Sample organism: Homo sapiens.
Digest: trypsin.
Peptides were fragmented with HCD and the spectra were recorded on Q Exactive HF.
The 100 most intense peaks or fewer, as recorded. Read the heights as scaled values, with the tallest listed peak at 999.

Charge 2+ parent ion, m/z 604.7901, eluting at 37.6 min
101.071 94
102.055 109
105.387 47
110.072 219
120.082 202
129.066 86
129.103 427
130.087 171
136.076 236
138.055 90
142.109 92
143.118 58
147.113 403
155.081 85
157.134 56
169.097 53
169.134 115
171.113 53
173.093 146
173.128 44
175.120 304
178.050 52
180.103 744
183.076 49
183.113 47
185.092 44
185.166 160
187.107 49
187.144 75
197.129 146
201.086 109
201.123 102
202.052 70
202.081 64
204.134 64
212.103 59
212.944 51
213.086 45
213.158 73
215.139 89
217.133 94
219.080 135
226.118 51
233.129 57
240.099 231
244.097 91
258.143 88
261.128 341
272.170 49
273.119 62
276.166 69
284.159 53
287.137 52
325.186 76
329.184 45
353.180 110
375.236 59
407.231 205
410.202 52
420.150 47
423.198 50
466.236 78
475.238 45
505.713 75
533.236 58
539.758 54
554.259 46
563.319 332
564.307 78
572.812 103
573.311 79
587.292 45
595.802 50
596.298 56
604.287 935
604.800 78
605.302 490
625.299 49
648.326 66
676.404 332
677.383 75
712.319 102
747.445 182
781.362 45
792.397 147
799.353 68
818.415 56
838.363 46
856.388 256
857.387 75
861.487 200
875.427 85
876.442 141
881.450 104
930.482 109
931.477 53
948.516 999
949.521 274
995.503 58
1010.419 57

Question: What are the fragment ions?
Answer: 147.113 y1 +K; 407.231 y3 +PY; 554.259 y4 +M[+15.9949]; 625.299 y5 +A; 712.319 y6 +S; 799.353 y7 +S; 856.388 y8 +G; 240.099 b2 +[-17.0265]-QQ; 353.180 b3 +I; 410.202 b4 +G; 129.103 y1-H2O; 130.087 y1-NH3; 781.362 y7-H2O; 838.363 y8-H2O; 212.103 a2; 325.186 a3; 101.071 Imm-Q; 136.076 Imm-Y; 857.387 y8 iso1

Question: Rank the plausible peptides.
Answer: [-17.0265]-QQIGSSAM[+15.9949]PYK (99%)